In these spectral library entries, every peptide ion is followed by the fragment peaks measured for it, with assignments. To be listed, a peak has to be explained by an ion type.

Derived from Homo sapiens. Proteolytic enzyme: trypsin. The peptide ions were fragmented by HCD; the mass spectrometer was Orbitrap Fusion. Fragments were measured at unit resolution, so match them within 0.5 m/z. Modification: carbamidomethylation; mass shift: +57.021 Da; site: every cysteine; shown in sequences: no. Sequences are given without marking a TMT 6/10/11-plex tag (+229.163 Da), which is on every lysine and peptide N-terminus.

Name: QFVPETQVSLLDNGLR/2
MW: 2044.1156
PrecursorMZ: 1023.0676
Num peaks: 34
175.17 25 y1
288.26 6 y2
328.24 9 y3-NH3
330.26 29 a1
345.24 11 y3
358.25 70 b1
359.11 7 b1 iso1
442.30 11 y4-NH3
459.29 76 y4
460.29 14 y4 iso1
477.30 31 a2
505.38 100 b2
506.28 12 b2 iso1
574.36 10 y5
576.42 23 a3
604.44 79 b3
687.44 10 y6
800.45 10 y7
830.48 13 b5
870.45 6 y8-NH3
887.58 6 y8
931.62 9 b6
986.74 8 y9
1014.34 9 p-H2O²⁺
1059.71 8 b7
1158.71 9 b8
1215.58 9 y11
1216.51 7 y11 iso1
1423.75 7 y13-H2O
1424.76 8 y13-NH3
1441.87 98 y13
1442.87 21 y13 iso1
1540.91 14 y14
1688.06 14 y15
Match confidence: firm, 99%